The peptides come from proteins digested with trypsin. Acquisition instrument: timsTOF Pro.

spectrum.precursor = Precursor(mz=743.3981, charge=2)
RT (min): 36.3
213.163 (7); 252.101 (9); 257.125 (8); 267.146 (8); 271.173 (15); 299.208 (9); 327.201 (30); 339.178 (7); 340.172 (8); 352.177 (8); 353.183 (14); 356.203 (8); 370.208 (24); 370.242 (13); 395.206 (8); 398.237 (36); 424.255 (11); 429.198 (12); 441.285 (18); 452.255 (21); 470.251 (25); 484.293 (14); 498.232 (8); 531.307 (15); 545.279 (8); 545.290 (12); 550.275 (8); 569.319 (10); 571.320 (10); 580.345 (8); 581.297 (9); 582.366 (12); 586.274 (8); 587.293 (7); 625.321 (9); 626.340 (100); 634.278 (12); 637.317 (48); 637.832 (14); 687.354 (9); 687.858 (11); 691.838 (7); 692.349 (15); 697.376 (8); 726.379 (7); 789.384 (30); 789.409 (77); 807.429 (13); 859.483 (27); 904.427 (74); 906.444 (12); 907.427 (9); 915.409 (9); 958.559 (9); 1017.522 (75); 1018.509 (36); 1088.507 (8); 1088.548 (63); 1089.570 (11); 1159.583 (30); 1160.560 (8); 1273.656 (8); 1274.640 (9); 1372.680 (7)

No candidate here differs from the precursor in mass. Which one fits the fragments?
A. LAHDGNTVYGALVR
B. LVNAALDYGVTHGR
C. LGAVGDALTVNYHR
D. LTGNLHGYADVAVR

B.

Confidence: 0.99
Annotation: 213.163 b2; 257.125 int NAA; 299.208 a3; 327.201 b3; 352.177 y3-NH3; 370.208 int NAAL; 395.206 y7++; 398.237 b4; 452.255 b5-NH3; 470.251 y4; 569.319 y5; 582.366 b6; 626.340 y6; 637.317 y12++; 697.376 b7; 789.409 y7; 904.427 y8; 1017.522 y9; 1088.548 y10; 1159.583 y11; 1372.680 y13